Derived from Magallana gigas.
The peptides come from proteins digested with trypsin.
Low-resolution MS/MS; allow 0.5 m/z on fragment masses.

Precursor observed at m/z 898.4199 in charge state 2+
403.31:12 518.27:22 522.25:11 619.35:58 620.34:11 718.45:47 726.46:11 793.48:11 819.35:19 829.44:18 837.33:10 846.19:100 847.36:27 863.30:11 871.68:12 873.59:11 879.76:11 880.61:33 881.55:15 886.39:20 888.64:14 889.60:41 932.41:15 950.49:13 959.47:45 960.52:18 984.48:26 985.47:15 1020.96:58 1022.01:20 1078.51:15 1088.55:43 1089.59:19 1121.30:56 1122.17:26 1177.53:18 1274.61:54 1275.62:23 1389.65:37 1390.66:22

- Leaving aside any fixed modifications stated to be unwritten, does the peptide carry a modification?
  No, none.

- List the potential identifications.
  YGSVDGEEIQVTDIDR (prob. 0.99)

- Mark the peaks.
  403.31: y3
518.27: y4
619.35: y5
718.45: y6
959.47: y8
1088.55: y9
1274.61: y11
1389.65: y12
522.25: b5
837.33: b8
950.49: b9
1078.51: b10
1177.53: b11
829.44: y7-NH3
819.35: b8-H2O
932.41: b9-H2O
889.60: precursor-H2O++
620.34: y5 13C
960.52: y8 13C
1089.59: y9 13C
1275.62: y11 13C
1390.66: y12 13C

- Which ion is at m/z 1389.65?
  For m/z 1389.65, the assignment is y12: the last 12 residues (DGEEIQVTDIDR), charge 1+.

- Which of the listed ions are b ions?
  b5, b8, b9, b10 and b11.

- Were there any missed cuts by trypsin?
  No missed sites.